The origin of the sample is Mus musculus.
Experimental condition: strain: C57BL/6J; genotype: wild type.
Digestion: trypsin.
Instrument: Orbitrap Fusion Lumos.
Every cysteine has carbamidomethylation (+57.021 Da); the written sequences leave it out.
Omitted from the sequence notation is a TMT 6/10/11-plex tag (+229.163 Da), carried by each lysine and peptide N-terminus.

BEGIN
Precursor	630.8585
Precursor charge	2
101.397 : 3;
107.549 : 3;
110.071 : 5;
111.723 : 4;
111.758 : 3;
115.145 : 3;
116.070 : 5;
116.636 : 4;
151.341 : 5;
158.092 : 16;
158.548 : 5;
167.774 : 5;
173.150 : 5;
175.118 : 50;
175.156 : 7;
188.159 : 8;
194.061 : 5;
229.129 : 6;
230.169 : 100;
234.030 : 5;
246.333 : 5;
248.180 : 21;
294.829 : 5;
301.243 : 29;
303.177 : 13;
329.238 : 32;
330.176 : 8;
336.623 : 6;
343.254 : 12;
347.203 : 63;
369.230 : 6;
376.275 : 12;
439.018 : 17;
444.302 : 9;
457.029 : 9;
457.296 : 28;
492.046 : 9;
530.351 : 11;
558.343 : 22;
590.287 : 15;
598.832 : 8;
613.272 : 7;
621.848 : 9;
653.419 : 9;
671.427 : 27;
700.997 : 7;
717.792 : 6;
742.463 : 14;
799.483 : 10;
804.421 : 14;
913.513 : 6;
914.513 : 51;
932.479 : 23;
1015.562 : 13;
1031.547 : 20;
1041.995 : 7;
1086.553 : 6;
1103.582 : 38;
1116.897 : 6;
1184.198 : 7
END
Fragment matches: 175.118 -> y1, 347.203 -> y3, 590.287 -> y6, 804.421 -> y8, 932.479 -> y9, 329.238 -> b1, 457.296 -> b2, 558.343 -> b3, 671.427 -> b4, 742.463 -> b5, 799.483 -> b6, 914.513 -> b7, 1015.562 -> b8, 158.092 -> y1-NH3, 229.129 -> y2-NH3, 330.176 -> y3-NH3, 653.419 -> b4-H2O, 301.243 -> a1, 530.351 -> a3, 621.848 -> precursor-H2O++, 230.169 -> whole tag
Possible sequences:
- VQTLAGDTAR	99%
Mods: only the fixed ones; Molecular formula: C50[13C]4H94N15[15N]O18; Precursor mass error: -1.0 ppm; Bonds covered: 9 of 9; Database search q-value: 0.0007; Organism: Mus musculus